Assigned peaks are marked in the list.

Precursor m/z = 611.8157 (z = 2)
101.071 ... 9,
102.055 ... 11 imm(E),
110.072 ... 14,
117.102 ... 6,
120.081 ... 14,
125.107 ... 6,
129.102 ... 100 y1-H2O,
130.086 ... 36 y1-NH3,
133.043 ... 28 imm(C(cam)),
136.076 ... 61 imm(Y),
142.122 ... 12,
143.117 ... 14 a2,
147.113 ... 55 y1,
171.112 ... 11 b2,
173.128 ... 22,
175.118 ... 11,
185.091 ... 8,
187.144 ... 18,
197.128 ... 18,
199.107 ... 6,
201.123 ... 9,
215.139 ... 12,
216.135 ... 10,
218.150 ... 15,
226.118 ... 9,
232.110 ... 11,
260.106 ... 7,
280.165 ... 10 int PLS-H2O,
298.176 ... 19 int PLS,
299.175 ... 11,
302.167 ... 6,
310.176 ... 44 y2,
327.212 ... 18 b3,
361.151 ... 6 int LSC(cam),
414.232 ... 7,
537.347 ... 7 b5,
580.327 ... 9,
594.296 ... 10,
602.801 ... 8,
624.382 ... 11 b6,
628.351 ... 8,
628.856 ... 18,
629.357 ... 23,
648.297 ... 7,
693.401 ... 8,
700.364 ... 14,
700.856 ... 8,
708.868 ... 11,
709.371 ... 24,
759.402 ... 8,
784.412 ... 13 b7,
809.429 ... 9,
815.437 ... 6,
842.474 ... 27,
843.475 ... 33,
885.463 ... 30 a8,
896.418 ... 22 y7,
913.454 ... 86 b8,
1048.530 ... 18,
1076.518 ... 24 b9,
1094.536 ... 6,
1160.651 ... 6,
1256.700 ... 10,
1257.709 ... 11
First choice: GLRPLSC(cam)EYK (99%)
Mods: carbamidomethylation on C7 | Elemental formula: C53H87N15O16S | Calculated mass: 1221.6176 Da | Precursor error: -0.6 ppm | Share of listed intensity explained: 54% | Cleavages seen: 7 of 9 | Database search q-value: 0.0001 | Protein's organism: Mus musculus | Precursor neutral mass: 1221.617 Da

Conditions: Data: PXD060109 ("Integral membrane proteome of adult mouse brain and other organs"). Origin (species): Mus musculus. Experimental condition: genotype: wild type; material: lung; extract: integral membrane fraction (carbonate-extracted); time: adult. Enzyme: trypsin.